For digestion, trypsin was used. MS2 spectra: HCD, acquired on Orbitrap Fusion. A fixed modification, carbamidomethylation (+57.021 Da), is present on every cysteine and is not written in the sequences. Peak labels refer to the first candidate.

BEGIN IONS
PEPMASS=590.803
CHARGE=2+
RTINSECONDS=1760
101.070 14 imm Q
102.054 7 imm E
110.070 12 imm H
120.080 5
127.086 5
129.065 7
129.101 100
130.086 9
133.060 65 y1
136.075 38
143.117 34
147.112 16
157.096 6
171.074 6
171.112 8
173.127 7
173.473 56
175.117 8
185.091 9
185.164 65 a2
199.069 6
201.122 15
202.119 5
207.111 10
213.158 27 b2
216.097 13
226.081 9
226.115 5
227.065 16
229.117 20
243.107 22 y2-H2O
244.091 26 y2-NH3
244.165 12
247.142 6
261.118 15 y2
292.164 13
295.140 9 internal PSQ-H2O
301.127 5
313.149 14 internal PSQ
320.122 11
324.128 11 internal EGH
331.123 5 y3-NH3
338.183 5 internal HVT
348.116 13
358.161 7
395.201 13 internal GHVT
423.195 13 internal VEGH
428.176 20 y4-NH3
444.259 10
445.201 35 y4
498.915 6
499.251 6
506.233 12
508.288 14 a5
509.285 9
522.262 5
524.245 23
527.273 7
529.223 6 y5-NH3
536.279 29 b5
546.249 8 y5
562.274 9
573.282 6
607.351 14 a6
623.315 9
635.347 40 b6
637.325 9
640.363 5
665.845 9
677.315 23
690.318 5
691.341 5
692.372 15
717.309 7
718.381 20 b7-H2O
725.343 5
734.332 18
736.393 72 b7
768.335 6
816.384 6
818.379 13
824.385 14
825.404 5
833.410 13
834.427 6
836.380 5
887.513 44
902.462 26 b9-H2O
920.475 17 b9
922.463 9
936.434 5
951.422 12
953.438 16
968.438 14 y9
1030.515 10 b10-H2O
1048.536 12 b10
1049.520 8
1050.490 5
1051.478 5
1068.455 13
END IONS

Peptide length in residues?
Peptide length = 11 residues.

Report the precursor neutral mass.
The m/z less the proton mass (1.00728), all multiplied by 2, is 1179.591 Da.

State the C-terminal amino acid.
Asparagine [N].

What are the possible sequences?
1. LVEGHVTPSQN - secure, 99%